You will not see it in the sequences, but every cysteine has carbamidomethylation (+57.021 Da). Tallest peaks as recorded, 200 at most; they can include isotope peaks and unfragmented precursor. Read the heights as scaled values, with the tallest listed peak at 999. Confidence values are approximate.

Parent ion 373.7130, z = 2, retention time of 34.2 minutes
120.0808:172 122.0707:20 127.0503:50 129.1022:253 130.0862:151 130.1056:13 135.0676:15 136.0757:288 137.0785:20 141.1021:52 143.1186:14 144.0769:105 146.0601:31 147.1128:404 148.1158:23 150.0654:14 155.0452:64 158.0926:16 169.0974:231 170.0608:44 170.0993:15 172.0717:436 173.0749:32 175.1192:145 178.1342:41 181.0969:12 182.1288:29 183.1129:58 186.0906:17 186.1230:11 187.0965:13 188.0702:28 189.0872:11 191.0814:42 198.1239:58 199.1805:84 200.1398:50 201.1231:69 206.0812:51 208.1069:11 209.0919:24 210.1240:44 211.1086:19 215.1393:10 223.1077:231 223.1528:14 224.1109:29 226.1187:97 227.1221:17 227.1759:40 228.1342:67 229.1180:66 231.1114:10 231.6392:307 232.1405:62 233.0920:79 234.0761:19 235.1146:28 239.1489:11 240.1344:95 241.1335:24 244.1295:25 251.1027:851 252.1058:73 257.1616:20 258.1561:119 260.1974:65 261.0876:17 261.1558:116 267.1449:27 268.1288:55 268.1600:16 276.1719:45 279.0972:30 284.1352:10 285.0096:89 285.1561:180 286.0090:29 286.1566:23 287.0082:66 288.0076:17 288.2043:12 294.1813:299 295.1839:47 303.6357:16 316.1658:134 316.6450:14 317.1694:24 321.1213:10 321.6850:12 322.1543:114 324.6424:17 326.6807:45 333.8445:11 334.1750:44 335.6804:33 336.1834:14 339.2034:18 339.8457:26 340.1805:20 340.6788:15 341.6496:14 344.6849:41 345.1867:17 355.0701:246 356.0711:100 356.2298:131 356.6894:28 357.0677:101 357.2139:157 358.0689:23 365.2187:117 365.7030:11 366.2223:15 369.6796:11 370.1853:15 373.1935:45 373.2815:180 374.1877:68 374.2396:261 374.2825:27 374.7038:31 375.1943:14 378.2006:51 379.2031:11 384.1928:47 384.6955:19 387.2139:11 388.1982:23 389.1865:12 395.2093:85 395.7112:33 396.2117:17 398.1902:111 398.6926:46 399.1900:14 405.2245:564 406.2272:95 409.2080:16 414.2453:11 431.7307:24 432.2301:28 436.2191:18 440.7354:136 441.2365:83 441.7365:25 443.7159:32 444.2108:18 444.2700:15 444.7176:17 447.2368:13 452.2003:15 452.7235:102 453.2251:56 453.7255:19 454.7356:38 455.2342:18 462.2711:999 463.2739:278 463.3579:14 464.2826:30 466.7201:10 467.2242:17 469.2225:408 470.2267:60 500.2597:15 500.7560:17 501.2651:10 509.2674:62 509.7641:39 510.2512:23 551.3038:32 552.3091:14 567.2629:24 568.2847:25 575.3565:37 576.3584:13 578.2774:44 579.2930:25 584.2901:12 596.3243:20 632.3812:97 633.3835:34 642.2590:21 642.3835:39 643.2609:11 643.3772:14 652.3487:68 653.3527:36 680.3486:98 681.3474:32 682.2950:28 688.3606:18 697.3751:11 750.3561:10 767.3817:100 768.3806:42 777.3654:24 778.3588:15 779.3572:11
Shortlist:
1. NGIPAFK, high
Molecular formula: C35H55N9O9
Monoisotopic mass: 745.4123 Da
Mass error: -1.1 ppm
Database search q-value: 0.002
Protein's organism: Dicentrarchus labrax
Neutral mass: 745.411 Da
Peaks accounted for: y4 (462.2711); b2 (172.0717); y1 (147.1128); y4 2+ (231.6392); y2 (294.1813); y4 isotope (463.2739); y1-H2O (129.1022); b3 (285.1561); F immonium (120.0808); y1-NH3 (130.0862); int PAF (316.1658); y3 (365.2187); a2 (144.0769); y6 (632.3812); b2-NH3 (155.0452); y4 2+ isotope (232.1405); b3-NH3 (268.1288); y2 isotope (295.1839); y2-H2O (276.1719); y5 (575.3565); y6 isotope (633.3835); b2 isotope (173.0749); b3-H2O (267.1449); int PAF isotope (317.1694); b3 isotope (286.1566); y1 isotope (148.1158); a3 (257.1616); int GIPA (339.2034); b5-NH3 (436.2191); y3 isotope (366.2223); y5 isotope (576.3584); y1-H2O isotope (130.1056)

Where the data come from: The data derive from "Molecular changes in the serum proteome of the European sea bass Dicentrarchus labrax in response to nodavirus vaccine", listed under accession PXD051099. The sample material stems from Dicentrarchus labrax. Recorded for this sample: material: blood serum. Peptides were produced with trypsin as the protease. Mass spectrometer used: Orbitrap Exploris 480.